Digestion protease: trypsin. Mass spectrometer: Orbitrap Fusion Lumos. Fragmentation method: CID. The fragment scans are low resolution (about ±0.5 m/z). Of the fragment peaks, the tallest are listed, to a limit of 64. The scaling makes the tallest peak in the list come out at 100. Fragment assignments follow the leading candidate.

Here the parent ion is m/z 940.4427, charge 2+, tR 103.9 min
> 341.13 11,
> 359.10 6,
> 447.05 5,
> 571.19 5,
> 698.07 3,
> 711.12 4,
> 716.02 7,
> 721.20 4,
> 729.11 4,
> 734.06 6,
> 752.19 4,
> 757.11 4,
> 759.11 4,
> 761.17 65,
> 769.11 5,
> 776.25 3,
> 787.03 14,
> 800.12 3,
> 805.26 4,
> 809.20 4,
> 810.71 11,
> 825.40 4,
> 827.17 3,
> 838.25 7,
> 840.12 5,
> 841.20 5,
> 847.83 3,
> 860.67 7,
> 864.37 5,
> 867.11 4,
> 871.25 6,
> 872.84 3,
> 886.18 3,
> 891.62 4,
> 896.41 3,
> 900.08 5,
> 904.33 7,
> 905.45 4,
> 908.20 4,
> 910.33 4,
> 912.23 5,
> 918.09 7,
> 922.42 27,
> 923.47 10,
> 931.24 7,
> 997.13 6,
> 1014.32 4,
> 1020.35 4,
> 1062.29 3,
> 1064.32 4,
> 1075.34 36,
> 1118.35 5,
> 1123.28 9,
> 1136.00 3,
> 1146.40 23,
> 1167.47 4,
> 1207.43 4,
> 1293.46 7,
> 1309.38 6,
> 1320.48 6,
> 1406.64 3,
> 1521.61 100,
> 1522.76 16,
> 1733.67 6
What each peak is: 1075.34 y8, 1521.61 y12, 761.17 y12++, 810.71 y13++ +V, 571.19 b6, 805.26 b8 +YA, 1293.46 b12, 1733.67 b15 +C[Nethylmaleimide]LV, 1118.35 a11, 341.13 y3-H2O or b4-H2O, 1146.40 y9 or b11, 1522.76 y12 iso1
Putative peptide: SATVPDYAPEDFC[Nethylmaleimide]LVK
Posterior probability: 0.99
Mass error: -0.1 ppm; Bond coverage: 6 of 15; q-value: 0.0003; Measured neutral mass: 1878.871 Da; Residues whose order the peaks leave open: S1-T3, P5-D6, Y7-A8, P9-F12, C13-V15